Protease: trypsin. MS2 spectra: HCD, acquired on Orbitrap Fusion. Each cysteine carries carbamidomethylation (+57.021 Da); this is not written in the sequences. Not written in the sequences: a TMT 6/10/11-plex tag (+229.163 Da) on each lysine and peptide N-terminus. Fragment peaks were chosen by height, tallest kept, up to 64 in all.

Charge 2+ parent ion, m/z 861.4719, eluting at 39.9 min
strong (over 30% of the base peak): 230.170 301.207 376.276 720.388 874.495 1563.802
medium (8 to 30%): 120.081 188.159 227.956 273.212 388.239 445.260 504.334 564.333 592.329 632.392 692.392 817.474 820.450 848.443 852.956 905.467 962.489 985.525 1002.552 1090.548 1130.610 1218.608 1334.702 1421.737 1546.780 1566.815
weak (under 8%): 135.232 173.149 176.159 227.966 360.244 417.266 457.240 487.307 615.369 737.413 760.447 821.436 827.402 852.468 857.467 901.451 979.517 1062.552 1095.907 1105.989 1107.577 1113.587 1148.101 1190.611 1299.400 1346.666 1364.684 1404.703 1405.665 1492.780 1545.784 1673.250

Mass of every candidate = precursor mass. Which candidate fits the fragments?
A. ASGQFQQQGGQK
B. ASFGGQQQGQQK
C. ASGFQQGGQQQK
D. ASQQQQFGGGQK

Answer C: ASGFQQGGQQQK. The b and y ion matches total 13 for A, 14 for B, 21 for C and 8 for D.

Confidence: 0.99
Peak annotations: Imm-F 120.081, tag ion 230.170, a1 273.212, b1 301.207, a2 360.244, y1 376.276, b2 388.239, a3 417.266, b3 445.260, y2-NH3 487.307, y2 504.334, a4 564.333, b4 592.329, y3-NH3 615.369, y3 632.392, a5 692.392, b5 720.388, y4 760.447, y5 817.474, a6 820.450, b6 848.443, p-H2O++ 852.468, p-NH3++ 852.956, y6-NH3 857.467, y6 874.495, b7 905.467, b8 962.489, y7-NH3 985.525, y7 1002.552, a9 1062.552, b9 1090.548, y8-NH3 1113.587, y8 1130.610, a10 1190.611, b10 1218.608, y10 1334.702, b11 1346.666, y11-NH3 1404.703, y11 1421.737